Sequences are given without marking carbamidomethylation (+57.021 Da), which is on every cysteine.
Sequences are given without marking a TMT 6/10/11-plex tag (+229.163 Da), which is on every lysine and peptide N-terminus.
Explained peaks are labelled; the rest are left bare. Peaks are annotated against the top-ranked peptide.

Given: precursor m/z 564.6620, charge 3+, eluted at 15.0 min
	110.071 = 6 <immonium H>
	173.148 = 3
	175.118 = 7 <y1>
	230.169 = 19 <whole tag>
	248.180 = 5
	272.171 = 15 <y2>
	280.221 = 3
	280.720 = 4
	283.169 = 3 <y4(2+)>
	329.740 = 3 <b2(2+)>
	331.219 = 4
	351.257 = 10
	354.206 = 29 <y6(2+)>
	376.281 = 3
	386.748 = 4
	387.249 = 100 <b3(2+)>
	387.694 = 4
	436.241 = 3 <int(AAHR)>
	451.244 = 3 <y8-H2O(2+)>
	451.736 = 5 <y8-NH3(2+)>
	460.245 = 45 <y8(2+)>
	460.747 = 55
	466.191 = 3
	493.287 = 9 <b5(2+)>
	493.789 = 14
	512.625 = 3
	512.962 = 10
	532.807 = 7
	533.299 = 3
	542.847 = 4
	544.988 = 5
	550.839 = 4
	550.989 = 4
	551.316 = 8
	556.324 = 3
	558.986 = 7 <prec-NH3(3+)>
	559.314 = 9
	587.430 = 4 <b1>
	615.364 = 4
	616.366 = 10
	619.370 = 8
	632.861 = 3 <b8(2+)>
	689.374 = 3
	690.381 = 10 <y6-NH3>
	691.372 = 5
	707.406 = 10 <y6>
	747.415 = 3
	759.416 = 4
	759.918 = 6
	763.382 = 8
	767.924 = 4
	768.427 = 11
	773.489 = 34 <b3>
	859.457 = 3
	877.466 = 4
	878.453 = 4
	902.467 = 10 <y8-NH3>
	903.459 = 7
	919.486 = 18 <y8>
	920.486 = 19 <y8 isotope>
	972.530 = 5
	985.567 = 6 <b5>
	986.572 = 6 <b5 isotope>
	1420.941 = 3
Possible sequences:
* KADPDAAHRPR: 99%
Modified residues: only the fixed ones; Chemical formula: C67[13C]8H124N22[15N]2O20; Intensity explained: 58%; Bond coverage: 8 of 10; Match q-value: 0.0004

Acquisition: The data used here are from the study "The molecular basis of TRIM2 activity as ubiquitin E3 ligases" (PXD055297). The study covers Homo sapiens and Mus musculus. Conditions of this sample: method: TMT isobaric labelling, high pH reversed-phase fractionation, nanoLC-MS/MS DDA; fraction: fraction 11. Digestion: trypsin. MS/MS fragmentation: HCD.